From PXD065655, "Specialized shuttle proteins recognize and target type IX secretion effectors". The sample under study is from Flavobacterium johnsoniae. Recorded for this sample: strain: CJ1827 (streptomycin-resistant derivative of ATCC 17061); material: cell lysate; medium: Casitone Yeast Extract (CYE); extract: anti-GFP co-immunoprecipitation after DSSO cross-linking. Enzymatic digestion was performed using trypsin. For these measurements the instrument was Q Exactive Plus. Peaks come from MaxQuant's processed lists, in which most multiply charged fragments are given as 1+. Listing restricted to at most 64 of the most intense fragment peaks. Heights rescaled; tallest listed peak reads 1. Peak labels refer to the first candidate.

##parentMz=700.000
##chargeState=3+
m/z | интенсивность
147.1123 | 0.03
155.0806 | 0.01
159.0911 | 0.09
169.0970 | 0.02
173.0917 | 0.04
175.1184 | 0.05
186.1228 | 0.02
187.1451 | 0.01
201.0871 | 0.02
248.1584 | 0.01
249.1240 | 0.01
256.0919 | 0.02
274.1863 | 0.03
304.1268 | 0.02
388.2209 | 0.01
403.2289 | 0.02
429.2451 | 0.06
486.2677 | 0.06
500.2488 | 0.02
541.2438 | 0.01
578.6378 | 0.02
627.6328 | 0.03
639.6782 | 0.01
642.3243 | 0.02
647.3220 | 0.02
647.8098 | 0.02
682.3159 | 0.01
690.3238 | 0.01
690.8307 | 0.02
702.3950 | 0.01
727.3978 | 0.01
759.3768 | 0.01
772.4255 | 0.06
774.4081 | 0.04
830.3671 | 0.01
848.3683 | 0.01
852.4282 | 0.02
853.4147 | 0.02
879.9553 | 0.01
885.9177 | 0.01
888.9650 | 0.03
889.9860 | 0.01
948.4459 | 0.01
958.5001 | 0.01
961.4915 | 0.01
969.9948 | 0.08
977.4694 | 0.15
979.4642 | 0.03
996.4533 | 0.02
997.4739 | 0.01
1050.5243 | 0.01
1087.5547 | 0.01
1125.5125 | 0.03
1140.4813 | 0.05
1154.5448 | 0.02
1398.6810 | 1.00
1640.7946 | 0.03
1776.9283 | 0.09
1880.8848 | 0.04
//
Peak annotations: [(147.1123, "y1"), (429.2451, "y4"), (772.4255, "y7"), (958.5001, "y8"), (1087.5547, "y9"), (1640.7946, "y13"), (201.0871, "b2"), (848.3683, "b7"), (1140.4813, "b9"), (690.8307, "y11-17^2"), (1880.8848, "y15-17"), (830.3671, "b7-18"), (173.0917, "a2"), (159.0911, "Imm-W")]
Ranked matches:
1. AEQEDKFYEWASK[Carbamidomethyl]PANK [0.65]